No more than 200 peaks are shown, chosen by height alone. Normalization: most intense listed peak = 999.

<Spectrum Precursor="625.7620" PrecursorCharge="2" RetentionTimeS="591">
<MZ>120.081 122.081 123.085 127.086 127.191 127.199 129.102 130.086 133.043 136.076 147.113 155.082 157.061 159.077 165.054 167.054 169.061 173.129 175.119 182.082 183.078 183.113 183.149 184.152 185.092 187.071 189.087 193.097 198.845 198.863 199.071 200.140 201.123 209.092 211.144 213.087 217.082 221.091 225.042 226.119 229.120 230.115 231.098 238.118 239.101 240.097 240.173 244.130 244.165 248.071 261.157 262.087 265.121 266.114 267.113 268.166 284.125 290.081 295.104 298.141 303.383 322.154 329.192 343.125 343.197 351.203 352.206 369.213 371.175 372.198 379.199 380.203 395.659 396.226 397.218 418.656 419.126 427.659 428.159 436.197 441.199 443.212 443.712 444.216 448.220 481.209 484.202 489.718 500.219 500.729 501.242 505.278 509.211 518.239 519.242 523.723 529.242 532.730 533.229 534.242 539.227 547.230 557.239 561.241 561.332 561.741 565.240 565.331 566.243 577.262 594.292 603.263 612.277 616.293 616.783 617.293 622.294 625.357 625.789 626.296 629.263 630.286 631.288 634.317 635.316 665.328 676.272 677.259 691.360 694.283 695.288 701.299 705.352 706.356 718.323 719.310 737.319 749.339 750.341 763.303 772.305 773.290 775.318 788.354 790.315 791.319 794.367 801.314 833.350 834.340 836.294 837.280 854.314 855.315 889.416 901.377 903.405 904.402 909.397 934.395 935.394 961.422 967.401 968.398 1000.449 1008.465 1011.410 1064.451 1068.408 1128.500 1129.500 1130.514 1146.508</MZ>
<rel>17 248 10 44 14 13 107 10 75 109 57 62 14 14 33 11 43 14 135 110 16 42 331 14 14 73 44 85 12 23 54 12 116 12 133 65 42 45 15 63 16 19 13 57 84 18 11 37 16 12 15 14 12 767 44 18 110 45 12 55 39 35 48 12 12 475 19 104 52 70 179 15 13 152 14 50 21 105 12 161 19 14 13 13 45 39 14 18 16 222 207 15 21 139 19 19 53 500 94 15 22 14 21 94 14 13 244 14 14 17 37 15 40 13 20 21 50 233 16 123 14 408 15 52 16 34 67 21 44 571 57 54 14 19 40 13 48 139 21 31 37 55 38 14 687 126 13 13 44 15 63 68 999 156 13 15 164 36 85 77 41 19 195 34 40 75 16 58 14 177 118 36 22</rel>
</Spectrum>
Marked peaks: 175.12: y(1) +R | 322.15: y(2) +M[+15.9949] | 436.20: y(3) +N | 565.24: y(4) +E | 694.28: y(5) +E | 854.31: y(6) +C[+57.0215] | 427.66: y(6)++ | 967.40: y(7) +L | 484.20: y(7)++ | 1064.45: y(8) +P | 532.73: y(8)++ | 561.24: y(9)++ +G | 187.07: b(2) +EG | 284.13: b(3) +P | 557.24: b(5) +LC[+57.0215] | 372.20: y(3)-CH4SO | 501.24: y(4)-CH4SO | 547.23: y(4)-H2O | 630.29: y(5)-CH4SO | 676.27: y(5)-H2O | 677.26: y(5)-NH3 | 790.32: y(6)-CH4SO | 837.28: y(6)-NH3 | 395.66: y(6)-CH4SO++ | 418.66: y(6)-H2O++ | 903.41: y(7)-CH4SO | 1000.45: y(8)-CH4SO | 500.73: y(8)-CH4SO++ | 523.72: y(8)-H2O++ | 169.06: b(2)-H2O | 266.11: b(3)-H2O | 379.20: b(4)-H2O | 539.23: b(5)-H2O | 159.08: a(2) | 529.24: a(5) | 127.09: int GP-CO | 155.08: int GP | 183.15: int PL-CO | 211.14: int PL | 262.09: int NM[+15.9949] | 268.17: int GPL | 290.08: int C[+57.0215]E | 371.18: int PLC[+57.0215] | 419.13: int C[+57.0215]EE | 500.22: int PLC[+57.0215]E | 629.26: int PLC[+57.0215]EE | 133.04: Imm-C(cam) | 184.15: int PL-CO 13C | 380.20: b(4)-H2O 13C | 428.16: y(6)++ 13C | 533.23: y(8)++ 13C | 561.74: y(9)++ 13C | 566.24: y(4) 13C | 631.29: y(5)-CH4SO 13C | 695.29: y(5) 13C | 791.32: y(6)-CH4SO 13C | 855.32: y(6) 13C | 904.40: y(7)-CH4SO 13C | 968.40: y(7) 13C
Candidate: EGPLC[+57.0215]EENM[+15.9949]R, probability 99%
Chemical formula: C48H79N15O20S2
Calculated mass: 1249.5067 Da
Precursor mass error: +2.2 ppm
Bonds covered: 9 of 9
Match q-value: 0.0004

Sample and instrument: The peptides result from digestion with trypsin. Fragmented using HCD.